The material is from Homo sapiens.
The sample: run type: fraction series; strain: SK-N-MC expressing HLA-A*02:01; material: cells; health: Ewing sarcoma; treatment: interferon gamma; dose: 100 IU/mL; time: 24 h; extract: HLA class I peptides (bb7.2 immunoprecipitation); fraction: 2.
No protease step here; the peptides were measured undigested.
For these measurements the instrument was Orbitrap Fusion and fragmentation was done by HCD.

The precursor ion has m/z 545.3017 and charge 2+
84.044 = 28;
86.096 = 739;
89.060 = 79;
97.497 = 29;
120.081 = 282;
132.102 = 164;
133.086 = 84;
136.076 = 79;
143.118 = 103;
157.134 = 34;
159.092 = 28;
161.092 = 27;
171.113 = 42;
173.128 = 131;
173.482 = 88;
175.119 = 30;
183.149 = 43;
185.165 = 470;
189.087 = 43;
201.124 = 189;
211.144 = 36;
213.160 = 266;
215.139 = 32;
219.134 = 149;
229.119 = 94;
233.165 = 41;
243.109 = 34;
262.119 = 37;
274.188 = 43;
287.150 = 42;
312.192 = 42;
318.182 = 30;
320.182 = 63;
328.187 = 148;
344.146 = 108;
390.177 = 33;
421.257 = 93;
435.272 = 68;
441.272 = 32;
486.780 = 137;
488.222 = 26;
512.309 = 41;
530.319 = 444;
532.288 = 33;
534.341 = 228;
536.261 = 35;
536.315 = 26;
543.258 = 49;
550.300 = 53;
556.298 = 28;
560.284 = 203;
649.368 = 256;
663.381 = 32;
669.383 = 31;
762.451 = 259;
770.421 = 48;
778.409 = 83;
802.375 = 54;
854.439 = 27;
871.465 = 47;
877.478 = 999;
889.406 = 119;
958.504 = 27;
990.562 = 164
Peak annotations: 132.102 is y1, 219.134 is y2, 320.182 is y3, 530.319 is y5, 171.113 is b2, 318.182 is b3, 560.284 is b5, 770.421 is b7, 871.465 is b8, 958.504 is b9, 201.124 is y2-H2O, 512.309 is y5-H2O, 543.258 is b5-NH3, 854.439 is b8-NH3, 143.118 is a2, 532.288 is a5, 312.192 is int. PLT, 390.177 is int. FNQ, 84.044 is imm Q-NH3, 86.096 is imm L/I, 120.081 is imm F
Match: GLFNQPLTSL (confident, 99%)
Modified residues: none | Mass error: +2.1 ppm | Bond coverage: 6 of 9 | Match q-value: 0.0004 | Protein: NGFI-A-binding protein 1 (NAB1, Q13506) | Residues the ladder does not order: G1-L2, N4-Q5, P6-L7
Apparently also in the isolation window: VLDLDLFRV (2+), giving 213.160 is b2, 274.188 is y2, 328.187 is b3, 421.257 is y3, 441.272 is b4, 534.341 is y4, 556.298 is b5, 649.368 is y5, 669.383 is b6, 762.451 is y6, 877.478 is y7, 990.562 is y8